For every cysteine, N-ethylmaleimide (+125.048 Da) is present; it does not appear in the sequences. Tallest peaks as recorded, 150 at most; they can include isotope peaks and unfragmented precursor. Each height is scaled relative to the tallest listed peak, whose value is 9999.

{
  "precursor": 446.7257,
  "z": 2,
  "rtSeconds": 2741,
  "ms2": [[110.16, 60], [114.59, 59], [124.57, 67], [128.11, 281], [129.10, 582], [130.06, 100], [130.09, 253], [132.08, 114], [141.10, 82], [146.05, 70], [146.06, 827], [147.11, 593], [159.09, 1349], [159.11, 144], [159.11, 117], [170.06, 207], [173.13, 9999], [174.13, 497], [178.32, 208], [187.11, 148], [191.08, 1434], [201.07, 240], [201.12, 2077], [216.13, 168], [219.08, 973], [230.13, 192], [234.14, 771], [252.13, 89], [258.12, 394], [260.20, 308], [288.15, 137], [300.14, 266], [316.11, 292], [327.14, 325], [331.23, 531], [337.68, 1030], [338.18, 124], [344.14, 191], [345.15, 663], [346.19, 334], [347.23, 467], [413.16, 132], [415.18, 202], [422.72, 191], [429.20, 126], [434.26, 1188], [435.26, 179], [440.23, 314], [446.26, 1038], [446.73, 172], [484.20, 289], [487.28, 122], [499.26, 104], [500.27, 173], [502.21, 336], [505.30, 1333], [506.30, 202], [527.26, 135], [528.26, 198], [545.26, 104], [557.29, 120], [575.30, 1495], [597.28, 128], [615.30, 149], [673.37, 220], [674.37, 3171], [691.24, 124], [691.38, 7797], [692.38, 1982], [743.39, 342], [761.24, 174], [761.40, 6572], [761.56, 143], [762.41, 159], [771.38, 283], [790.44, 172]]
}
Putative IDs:
#1 MSVEDALK | high
Modifications: none; Formula: C37H65N9O14S; Mass error: -0.4 ppm; Explained intensity: 32%; Backbone bonds with an ion: 6 of 7; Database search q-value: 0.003; Precursor neutral mass: 891.437 Da; Order not shown by the fragments: E4-D5
Peaks accounted for:
mz,ion
761.40,y7
674.37,y6
575.30,y5
191.08,a2
219.08,b2
147.11,y1
129.10,y1-H2O
331.23,y3
743.39,y7-H2O
260.20,y2
316.11,int EDA
300.14,b3-H2O
130.09,y1-NH3
201.07,b2-H2O
415.18,int VEDA
344.14,int VED
762.41,y7 isotope
288.15,y5(2+)
557.29,y5-H2O
Further peaks fit a co-eluting peptide: TVWASLSK, 2+, precursor 446.25. Ions: b2 201.12, y2 234.14, y3 347.23, y4 434.26, y5 505.30, y6 691.38, y7 790.44

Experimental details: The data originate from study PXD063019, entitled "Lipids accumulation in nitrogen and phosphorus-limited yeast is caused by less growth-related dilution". Organisms in this study: Yarrowia lipolytica and Rhodotorula toruloides. Conditions of this sample: strain: IFO0880; material: cells; method: label-free data-dependent acquisition, Orbitrap Fusion Lumos. The proteins had been digested by trypsin. Acquired with HCD fragmentation.